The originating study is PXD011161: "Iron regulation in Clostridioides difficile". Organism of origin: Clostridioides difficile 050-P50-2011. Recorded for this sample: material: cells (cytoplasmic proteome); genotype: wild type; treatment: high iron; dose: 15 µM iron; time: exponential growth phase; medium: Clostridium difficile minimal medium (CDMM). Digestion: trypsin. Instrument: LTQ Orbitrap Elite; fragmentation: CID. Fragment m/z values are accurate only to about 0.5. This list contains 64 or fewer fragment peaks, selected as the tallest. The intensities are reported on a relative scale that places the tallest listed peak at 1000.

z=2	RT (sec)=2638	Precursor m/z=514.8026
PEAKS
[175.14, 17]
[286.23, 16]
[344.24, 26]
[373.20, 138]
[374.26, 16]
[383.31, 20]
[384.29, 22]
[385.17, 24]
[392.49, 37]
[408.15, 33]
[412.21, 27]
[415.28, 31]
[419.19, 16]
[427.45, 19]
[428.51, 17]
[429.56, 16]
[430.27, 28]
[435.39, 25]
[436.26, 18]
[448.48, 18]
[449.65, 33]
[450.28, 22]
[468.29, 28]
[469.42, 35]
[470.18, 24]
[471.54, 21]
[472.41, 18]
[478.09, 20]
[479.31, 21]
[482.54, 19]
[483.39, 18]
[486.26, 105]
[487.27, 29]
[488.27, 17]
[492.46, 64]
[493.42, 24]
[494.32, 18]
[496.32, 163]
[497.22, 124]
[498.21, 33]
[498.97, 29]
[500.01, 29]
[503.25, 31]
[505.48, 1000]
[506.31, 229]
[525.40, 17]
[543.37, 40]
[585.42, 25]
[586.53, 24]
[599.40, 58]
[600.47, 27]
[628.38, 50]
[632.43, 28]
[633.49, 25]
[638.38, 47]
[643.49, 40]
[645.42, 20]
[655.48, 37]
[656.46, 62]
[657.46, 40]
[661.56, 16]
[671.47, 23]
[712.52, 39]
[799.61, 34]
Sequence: TGASILIPEK
Conf.: confident
Mods: none | Molecular formula: C46H81N11O15 | Calculated monoisotopic mass: 1027.5914 Da | Error: -0.7 ppm | Share of listed intensity explained: 50% | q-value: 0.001
Peak identities: {"y3": 373.20, "y4": 486.26, "y5": 599.40, "y6": 712.52, "y7": 799.61, "b5": 430.27, "b6": 543.37, "b7": 656.46, "y4-18": 468.29, "b5-18": 412.21, "b7-18": 638.38, "prec-18^2+": 505.48, "y3 iso1": 374.26, "y4 iso1": 487.27, "y5 iso1": 600.47}